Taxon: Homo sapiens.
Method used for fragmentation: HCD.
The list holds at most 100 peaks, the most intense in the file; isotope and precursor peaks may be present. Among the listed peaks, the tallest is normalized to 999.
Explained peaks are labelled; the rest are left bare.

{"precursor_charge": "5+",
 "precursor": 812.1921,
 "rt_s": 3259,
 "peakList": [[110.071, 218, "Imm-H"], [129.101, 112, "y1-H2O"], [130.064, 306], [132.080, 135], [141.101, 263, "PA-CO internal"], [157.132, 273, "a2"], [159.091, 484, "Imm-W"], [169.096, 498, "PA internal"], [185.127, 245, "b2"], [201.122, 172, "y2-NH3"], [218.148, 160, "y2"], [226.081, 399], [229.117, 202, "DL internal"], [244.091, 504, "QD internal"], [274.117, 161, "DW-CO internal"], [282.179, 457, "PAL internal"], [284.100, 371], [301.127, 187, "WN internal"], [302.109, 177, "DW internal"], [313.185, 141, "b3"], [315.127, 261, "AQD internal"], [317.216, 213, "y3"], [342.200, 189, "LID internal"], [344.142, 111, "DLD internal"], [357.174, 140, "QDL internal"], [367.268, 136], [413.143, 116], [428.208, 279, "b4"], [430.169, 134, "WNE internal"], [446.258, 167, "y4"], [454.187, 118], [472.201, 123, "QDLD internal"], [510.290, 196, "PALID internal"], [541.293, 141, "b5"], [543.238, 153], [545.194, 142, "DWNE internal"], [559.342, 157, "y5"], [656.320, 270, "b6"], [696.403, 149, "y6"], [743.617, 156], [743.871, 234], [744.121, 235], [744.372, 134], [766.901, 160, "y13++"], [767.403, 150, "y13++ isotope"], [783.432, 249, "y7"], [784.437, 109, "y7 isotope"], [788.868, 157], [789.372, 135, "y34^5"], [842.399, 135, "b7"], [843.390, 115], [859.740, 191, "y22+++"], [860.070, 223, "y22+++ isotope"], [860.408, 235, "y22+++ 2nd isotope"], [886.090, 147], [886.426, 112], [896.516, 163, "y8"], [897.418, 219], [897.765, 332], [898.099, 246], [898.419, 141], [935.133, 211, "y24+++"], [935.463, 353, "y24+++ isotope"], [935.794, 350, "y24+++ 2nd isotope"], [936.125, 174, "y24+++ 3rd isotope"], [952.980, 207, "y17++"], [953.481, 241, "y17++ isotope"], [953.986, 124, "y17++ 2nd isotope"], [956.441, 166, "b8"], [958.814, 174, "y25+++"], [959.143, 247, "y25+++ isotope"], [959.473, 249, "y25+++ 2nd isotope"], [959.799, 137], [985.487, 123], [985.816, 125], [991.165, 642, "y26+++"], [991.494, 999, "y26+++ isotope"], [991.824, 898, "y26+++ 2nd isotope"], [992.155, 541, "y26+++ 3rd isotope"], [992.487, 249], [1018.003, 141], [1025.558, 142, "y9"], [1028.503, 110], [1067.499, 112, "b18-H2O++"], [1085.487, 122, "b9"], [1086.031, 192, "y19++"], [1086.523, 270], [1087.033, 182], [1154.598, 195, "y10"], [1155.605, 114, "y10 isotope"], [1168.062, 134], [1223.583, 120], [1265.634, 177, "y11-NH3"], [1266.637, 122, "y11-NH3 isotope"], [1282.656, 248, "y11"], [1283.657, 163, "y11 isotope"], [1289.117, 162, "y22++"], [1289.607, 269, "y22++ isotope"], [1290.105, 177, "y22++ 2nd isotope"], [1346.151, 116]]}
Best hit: IAQDLDWNEPALIDQYHEGLSDHIQEELSHLEVAK selected as M+1
Chance of being right: 0.90
Share of listed intensity explained: 74%
Backbone bonds with an ion: 25 of 34
From protein: Retrotransposon-derived protein PEG10 (PEG10, Q86TG7)
Location: 191-225
Taxon: Homo sapiens
Neutral mass: 4055.924 Da (M+1 peak)
Residues whose order the peaks leave open: D14-Y16, H17-E18, G19-D22, H23-I24, A34-K35